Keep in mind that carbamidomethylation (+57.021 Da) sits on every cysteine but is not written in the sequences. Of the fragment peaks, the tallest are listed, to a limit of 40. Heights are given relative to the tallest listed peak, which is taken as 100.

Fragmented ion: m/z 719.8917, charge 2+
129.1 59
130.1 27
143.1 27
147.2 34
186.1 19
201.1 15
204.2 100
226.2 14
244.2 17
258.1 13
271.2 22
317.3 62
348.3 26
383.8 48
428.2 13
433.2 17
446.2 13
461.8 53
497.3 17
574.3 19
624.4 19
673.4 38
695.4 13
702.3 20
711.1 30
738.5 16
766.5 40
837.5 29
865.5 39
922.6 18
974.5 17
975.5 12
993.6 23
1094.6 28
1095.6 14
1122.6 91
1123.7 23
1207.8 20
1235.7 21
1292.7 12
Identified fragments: y(1) +K = 147.2; y(2) +G = 204.2; y(3) +L = 317.3; y(4) +E = 446.2; y(6) +GA = 574.3; y(7) +V = 673.4; b(2) +RN = 271.2; b(6) = 624.4; b(7) +A = 695.4; b(7) 2+ = 348.3; b(8) +A = 766.5; b(8) 2+ = 383.8; b(9) +V = 865.5; b(9) 2+ = 433.2; b(10) +G = 922.6; b(10) 2+ = 461.8; b(11) +A = 993.6; b(11) 2+ = 497.3; b(12) +E = 1122.6; b(13) +L = 1235.7; b(14) +G = 1292.7; y(2)-H2O = 186.1; y(4)-H2O = 428.2; a(8) = 738.5; a(9) = 837.5; a(12) = 1094.6; a(1) or y(1)-H2O = 129.1; precursor-H2O 2+ = 711.1; b(12) isotope = 1123.7
Proposed peptide: RNPGAQAAVGAELGK (prob. 0.99)
PTMs: none; Molecular formula: C60H103N21O20; Species: Mycolicibacterium smegmatis; Neutral mass: 1437.769 Da; Order not fixed by the main ion series: R1-N2, P3-Q6

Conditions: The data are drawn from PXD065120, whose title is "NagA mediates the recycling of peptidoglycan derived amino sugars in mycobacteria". Sample organism: Mycolicibacterium smegmatis. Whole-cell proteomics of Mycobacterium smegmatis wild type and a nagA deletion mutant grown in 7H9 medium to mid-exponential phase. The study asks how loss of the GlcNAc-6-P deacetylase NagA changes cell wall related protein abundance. Recorded for this sample: material: whole cells; medium: Middlebrook 7H9; time: mid-exponential phase (OD600 0.8); genotype: wild type. Protein cleavage by trypsin. Instrument: Orbitrap Fusion. Fragment tolerance: 0.5 m/z.